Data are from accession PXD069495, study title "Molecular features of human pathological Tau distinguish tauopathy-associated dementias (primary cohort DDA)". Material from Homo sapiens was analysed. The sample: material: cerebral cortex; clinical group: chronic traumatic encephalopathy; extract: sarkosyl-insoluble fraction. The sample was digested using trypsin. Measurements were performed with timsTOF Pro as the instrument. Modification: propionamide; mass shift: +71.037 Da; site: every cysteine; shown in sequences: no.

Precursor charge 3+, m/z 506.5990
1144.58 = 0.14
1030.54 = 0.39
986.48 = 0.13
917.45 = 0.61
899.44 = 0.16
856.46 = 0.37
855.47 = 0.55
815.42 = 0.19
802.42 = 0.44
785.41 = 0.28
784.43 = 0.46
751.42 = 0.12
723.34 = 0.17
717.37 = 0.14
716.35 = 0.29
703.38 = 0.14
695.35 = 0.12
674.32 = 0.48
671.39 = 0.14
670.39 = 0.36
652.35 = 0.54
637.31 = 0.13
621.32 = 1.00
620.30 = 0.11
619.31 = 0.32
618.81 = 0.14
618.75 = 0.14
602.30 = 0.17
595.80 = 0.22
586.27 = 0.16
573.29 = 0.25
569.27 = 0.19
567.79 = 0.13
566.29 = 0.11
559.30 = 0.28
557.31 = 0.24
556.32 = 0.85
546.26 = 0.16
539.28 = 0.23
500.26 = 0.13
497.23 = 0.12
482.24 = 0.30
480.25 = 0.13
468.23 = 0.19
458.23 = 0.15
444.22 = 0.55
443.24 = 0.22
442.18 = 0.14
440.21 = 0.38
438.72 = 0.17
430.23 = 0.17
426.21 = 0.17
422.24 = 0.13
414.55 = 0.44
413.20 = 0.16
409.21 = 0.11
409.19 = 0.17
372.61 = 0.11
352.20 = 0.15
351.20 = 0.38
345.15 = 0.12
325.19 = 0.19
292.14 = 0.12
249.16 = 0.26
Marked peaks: 351.20 = y(3) | 422.24 = y(4) | 559.30 = y(5) | 674.32 = y(6) | 802.42 = y(7) | 917.45 = y(8) | 1030.54 = y(9) | 1144.58 = y(10) | 621.32 = y(11)^2+ | 716.35 = b(6) | 480.25 = b(8)^2+ | 899.44 = y(8)-H2O | 249.16 = a(2) | 325.19 = internal PNI | 440.21 = internal PNID
Candidates, best first:
- LYPNIDKDHAFGK 99%
PTMs: none; Formula: C70H104N18O20; Monoisotopic mass: 1516.7674 Da; Error: +5.1 ppm; Explained intensity: 32%; Cleavages seen: 9 of 12; From protein: Signal transducer and activator of transcription 1-alpha/beta (STAT1, P42224); Organism: Homo sapiens; Neutral mass: 1516.775 Da; Specificity: one end was not made by the enzyme; Stretches of unproven order: L1-Y2, F11-K13